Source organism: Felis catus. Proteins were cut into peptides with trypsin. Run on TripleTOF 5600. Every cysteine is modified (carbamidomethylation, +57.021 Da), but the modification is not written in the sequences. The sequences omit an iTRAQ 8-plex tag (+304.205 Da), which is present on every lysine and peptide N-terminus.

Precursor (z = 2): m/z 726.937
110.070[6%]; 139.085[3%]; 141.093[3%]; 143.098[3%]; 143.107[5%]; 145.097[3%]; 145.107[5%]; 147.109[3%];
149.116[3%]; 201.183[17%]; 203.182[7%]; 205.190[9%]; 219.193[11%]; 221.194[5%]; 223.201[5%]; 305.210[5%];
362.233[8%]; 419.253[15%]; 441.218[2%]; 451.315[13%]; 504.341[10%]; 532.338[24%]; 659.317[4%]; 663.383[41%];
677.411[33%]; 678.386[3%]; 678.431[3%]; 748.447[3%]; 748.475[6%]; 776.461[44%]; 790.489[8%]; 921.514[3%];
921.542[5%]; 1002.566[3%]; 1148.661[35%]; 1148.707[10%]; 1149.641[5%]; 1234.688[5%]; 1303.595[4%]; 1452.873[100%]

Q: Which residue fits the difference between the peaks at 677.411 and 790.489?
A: Observed 113.078, residue mass 113.084, matched to leucine or isoleucine (L/I).

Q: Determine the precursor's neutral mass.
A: The expression (m/z − 1.00728) × 2 evaluates to 1451.859 Da.

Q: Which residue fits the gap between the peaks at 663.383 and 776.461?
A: The distance between the peaks is 113.078, which fits the residue mass of leucine or isoleucine (L/I), 113.084.

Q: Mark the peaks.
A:
| m/z | ion |
|---|---|
| 451.315 | y1 |
| 677.411 | y3 |
| 790.489 | y4 |
| 921.542 | y5 |
| 362.233 | b1 |
| 419.253 | b2 |
| 532.338 | b3 |
| 663.383 | b4 |
| 776.461 | b5 |
| 1002.566 | b7 |
| 504.341 | a3 |
| 1452.873 | p |
| 305.210 | tag ion |

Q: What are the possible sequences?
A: GGIMLPEK
Conf.: 0.99

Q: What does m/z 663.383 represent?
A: The signal at m/z 663.383 is annotated b4: the first 4 residues (GGIM), charge 1+.

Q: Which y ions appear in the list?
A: y1, y3, y4 and y5.